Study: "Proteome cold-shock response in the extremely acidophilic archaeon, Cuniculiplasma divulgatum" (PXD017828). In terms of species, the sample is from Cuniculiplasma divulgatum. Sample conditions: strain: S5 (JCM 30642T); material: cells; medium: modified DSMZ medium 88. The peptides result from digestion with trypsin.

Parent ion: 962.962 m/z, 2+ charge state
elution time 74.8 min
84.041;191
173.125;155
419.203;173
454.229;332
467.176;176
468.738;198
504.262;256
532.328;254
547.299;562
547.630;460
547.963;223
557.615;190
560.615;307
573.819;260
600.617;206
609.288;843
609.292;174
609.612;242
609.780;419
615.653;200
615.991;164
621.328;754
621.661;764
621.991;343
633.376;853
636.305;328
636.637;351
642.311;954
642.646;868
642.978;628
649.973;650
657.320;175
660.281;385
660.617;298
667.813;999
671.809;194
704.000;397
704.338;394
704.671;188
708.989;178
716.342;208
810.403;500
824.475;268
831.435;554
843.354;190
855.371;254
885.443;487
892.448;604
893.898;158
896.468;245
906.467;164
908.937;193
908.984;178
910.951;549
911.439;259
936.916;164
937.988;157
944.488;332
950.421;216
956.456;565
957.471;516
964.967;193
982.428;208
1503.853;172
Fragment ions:
454.229	y4
810.403	y7 +DQI
957.471	y8 +F
855.371	b7
467.176	b4-H2O
Top hit: EPEEIEQIFDQISYGK
ID confidence: probable, 90%
Mods: none
Chemical formula: C86H129N19O31
Intensity explained: 8%
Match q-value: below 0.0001
Neutral mass: 1923.909 Da
Order taken from the database: E1-Q7, D10-I12, S13-K16